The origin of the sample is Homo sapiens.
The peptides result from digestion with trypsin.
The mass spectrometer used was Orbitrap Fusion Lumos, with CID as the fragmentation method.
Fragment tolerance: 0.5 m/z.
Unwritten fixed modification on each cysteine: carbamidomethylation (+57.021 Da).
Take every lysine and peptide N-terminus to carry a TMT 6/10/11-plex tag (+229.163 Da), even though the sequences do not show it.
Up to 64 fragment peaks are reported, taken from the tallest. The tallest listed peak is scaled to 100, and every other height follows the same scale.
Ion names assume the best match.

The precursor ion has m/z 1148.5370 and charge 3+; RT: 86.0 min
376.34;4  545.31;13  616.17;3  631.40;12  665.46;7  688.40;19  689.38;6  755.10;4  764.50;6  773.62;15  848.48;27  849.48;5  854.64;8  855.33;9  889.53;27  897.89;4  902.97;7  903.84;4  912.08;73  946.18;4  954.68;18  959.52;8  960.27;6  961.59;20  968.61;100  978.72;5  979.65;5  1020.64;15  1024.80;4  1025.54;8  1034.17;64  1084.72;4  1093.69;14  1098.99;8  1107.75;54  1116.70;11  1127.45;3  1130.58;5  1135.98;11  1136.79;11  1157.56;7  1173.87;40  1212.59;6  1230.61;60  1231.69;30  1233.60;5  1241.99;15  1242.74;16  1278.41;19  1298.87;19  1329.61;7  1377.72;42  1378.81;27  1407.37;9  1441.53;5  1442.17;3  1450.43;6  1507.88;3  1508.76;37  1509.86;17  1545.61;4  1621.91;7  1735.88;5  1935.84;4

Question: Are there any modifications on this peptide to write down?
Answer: Negative.

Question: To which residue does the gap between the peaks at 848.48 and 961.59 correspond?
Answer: Observed difference: 113.11. Matching residue: leucine or isoleucine (L/I). Residue mass: 113.08.

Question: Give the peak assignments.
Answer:
968.61  b15++
912.08  b14++
1034.17  b16++
1230.61  y10+
1107.75  b17++
1377.72  y11+
1173.87  y9+
1508.76  y12+
1231.69  y10+ isotope
848.48  y6+
889.53  b6+
961.59  y7+
688.40  y5+
1278.41  y21++
1298.87  b21++
1509.86  y12+ isotope
773.62  b12++
1020.64  b7+
1241.99  b20++
545.31  b3+
631.40  y4+
1135.98  b18++
1407.37  b23++
855.33  b13++
959.52  b15-H2O++
1621.91  y13+
1329.61  b10+
665.46  b10++
1157.56  b8+
902.97  b14-H2O++
1450.43  y24++
849.48  y6+ isotope
1735.88  y14+
1545.61  b12+
755.10  y12++
376.34  y1+
1935.84  b15+
1507.88  y25++

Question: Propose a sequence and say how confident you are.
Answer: SLDQTDMHGDSEYNIMFGPDICGPGTK
Assignment confidence: firm, 99%